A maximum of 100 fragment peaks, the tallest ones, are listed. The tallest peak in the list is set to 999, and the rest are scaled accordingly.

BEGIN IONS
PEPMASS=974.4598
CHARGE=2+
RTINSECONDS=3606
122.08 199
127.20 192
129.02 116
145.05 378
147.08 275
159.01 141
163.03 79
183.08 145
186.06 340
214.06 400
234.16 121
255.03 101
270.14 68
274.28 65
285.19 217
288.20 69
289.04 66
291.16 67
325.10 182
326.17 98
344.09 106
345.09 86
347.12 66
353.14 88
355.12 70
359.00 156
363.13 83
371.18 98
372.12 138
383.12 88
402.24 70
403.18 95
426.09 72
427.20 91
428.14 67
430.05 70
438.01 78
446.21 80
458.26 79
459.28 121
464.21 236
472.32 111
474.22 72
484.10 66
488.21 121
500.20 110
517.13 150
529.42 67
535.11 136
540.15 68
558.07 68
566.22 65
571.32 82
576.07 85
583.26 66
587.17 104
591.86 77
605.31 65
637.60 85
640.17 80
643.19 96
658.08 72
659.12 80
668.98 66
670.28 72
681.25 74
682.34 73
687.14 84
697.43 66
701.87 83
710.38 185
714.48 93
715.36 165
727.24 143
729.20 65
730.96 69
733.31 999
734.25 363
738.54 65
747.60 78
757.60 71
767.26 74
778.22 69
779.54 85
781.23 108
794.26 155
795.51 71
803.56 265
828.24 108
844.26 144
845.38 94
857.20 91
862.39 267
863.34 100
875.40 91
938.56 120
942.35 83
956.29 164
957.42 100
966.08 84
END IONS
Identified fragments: {"y1": 147.08, "y2": 234.16, "y3": 363.13, "y4": 464.21, "y5": 535.11, "y7": 733.31, "y8": 862.39, "y9++": 488.21, "b2": 214.06, "b3": 285.19, "b4": 372.12, "b6": 558.07, "y1-H2O": 129.02, "y4-H2O": 446.21, "b4-NH3": 355.12, "b5-NH3": 484.10, "b6-H2O": 540.15, "b7-NH3": 670.28, "b8-NH3": 727.24, "a2": 186.06, "y7-H2O or y14-H2O++": 715.36, "y7 M+1": 734.25, "y8 M+1": 863.34}
What it could be:
* NVASEGEGQTLEPTATESK (0.99)
Modifications: none
Monoisotopic mass: 1946.9069 Da
Intensity explained: 38%
Bonds covered: 12 of 18
Species: Mus musculus
Measured neutral mass: 1946.905 Da
Residues whose order the peaks leave open: N1-V2, E5-G6, E7-T10, P13-T14

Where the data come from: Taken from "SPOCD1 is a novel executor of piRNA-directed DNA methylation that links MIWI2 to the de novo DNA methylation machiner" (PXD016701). Species of origin: Mus musculus. Conditions of this sample: material: foetal testis; time: embryonic day 16.5; genotype: Spocd1 HA-tagged (Spocd1HA/+); treatment: benzonase; extract: anti-HA immunoprecipitation. The proteins underwent trypsin digestion. The peptide ions were fragmented by HCD; the mass spectrometer was Orbitrap Fusion Lumos. Low-resolution MS/MS; allow 0.5 m/z on fragment masses.